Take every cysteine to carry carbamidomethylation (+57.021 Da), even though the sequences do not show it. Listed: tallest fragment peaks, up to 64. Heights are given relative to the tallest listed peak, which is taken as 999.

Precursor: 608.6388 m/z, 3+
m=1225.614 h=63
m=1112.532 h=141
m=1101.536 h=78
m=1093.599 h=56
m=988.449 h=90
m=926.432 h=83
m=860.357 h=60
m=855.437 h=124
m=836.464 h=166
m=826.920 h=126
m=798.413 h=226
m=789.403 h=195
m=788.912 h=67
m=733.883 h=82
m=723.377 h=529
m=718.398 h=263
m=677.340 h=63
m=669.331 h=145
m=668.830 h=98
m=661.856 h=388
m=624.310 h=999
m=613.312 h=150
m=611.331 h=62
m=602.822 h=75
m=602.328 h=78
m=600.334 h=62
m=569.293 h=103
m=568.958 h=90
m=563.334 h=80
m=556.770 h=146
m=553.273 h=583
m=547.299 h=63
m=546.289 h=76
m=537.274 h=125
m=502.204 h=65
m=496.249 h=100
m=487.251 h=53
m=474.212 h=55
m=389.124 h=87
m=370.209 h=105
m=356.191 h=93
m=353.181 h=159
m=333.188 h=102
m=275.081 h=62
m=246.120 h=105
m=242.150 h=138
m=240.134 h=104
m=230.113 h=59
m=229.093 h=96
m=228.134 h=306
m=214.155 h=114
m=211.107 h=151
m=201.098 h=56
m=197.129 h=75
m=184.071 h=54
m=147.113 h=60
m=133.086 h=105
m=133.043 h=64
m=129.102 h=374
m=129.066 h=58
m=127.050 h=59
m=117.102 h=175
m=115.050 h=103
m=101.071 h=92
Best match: GGGGCLTQEKIVAGYASR
Probability: 99%
Elemental formula: C76H126N24O26S
Calculated mass: 1822.8996 Da
Mass error: -2.7 ppm
Bonds covered: 14 of 17
Source protein: Ribose-5-phosphate isomerase (RPIA, P49247)
Protein positions: 174-191
Observed mass: 1822.895 Da
Labelled peaks: 333.188 = y3, 496.249 = y4, 553.273 = y5, 624.310 = y6, 723.377 = y7, 836.464 = y8, 1093.599 = y10, 547.299 = y10²⁺, 611.331 = y11²⁺, 661.856 = y12²⁺, 718.398 = y13²⁺, 798.413 = y14²⁺, 826.920 = y15²⁺, 855.437 = y16²⁺, 115.050 = b2, 229.093 = b4, 389.124 = b5, 502.204 = b6, 860.357 = b9, 988.449 = b10, 1101.536 = b11, 602.328 = y11-H2O²⁺, 602.822 = y11-NH3²⁺, 789.403 = y14-H2O²⁺, 201.098 = a4, 474.212 = a6, 129.066 = internal-AG, 228.134 = internal-VAG, 230.113 = internal-TQ, 275.081 = internal-GGC, 487.251 = internal-TQEK, 101.071 = imm Q, 133.043 = imm C(cam)

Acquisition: The specimen is from Homo sapiens. Sample conditions: clinical group: acute myeloid leukemia; method: Q Exactive LC-MS/MS. The protease here was trypsin. The experiment used HCD for fragmentation.